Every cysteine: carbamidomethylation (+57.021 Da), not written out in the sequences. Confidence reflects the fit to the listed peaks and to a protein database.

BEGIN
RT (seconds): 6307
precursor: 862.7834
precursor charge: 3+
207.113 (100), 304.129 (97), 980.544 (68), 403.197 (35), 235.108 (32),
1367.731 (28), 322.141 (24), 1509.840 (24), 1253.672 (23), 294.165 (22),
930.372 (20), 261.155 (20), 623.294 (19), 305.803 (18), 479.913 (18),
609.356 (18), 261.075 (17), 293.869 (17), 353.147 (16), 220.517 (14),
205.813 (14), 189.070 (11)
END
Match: AYSVIEESQIVNSSVGPFAHARPK [60%]; or other [40%]
Precursor neutral mass: 2585.328 Da
Assigned peaks: 980.54 is y9 | 1253.67 is y12 | 1367.73 is y13 | 235.11 is b2 | 322.14 is b3 | 304.13 is b3-H2O | 403.20 is b4-H2O | 207.11 is a2

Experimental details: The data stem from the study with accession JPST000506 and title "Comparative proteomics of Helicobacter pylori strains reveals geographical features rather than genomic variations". Conditions of this sample: organism: Helicobacter pylori. Proteolysis was carried out with trypsin.